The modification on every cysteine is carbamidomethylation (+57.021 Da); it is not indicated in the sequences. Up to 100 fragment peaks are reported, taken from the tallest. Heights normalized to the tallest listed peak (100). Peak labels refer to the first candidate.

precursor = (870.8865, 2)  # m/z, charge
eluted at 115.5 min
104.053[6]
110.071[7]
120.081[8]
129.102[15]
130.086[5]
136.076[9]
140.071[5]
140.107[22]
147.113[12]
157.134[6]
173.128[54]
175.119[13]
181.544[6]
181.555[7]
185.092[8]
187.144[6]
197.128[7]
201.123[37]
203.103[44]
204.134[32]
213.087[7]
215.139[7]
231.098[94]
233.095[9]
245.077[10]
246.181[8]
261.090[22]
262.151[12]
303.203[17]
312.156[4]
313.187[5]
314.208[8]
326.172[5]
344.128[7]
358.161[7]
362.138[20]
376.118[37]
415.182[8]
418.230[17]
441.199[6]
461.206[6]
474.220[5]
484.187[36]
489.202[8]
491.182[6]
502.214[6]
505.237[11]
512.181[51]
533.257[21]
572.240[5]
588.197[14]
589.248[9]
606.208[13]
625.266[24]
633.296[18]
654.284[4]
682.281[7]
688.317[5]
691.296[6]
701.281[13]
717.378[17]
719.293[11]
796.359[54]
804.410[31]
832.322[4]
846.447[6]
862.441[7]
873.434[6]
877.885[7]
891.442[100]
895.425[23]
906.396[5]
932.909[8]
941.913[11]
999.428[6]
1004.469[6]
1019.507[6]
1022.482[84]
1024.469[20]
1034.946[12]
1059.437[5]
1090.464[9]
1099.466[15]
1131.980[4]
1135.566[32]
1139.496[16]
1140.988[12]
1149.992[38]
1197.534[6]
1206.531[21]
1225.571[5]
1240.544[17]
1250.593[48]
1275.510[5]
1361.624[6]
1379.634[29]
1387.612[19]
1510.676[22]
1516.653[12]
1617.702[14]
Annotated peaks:
imm. M 104.05
y1-H2O 129.10
y1-NH3 130.09
y1 147.11
a2 203.10
y2 204.13
b2-H2O 213.09
b2 231.10
int. EM-CO 233.10
int. ED 245.08
int. EM 261.09
y3 303.20
b3-H2O 344.13
int. EDL 358.16
b3 362.14
int. MED 376.12
int. K[+56.0262]DD 415.18
y4 418.23
int. SSK[+56.0262]D 474.22
int. MEDL 489.20
b4 491.18
int. SK[+56.0262]DD 502.21
y5 533.26
b5-H2O 588.20
b5 606.21
a6 691.30
b6-H2O 701.28
y6 717.38
b6 719.29
y7 804.41
b7-H2O 832.32
y8-H2O 873.43
y8 891.44
y9-H2O 1004.47
y9 1022.48
y10 1135.57
y11 1250.59
y12-H2O 1361.62
y12 1379.63
y13 1510.68
Likeliest peptide: TEMEDLMSSK[+56.0262]DDVGK
ID confidence: 0.90
Modified residues: propionylation on K10
Chemical formula: C70H117N17O30S2
Share of listed intensity explained: 52%
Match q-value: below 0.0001
Protein: Myosin-9 (MYH9, P35579)
Protein positions: 1504-1518
Precursor neutral mass: 1739.758 Da
Residues the ladder does not order: T1-E2

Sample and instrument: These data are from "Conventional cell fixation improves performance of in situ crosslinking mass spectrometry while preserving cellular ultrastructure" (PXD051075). The study's record names Escherichia coli and Homo sapiens. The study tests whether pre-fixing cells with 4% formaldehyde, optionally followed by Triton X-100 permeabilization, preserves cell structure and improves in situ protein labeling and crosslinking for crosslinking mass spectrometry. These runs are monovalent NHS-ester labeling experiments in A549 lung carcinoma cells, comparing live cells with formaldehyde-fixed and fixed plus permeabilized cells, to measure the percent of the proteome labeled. Live, formaldehyde-fixed or fixed+permeabilized A549 cells labeled with 1 mM NHS ester for 30 min, Tris-quenched, formaldehyde reversed by boiling, SP3 cleanup, trypsin digest, C18 ZipTip; nanoLC C18 50 cm, Orbitrap Eclipse DDA stepped HCD. Recorded for this sample: strain: A549; material: cells; treatment: 4% formaldehyde fixation; dose: 1 mM labeling reagent; time: 30 min labeling; medium: Ham's F-12K with 10% FBS. Proteolysis: trypsin. The peptide ions were fragmented by HCD; the mass spectrometer was Orbitrap Eclipse.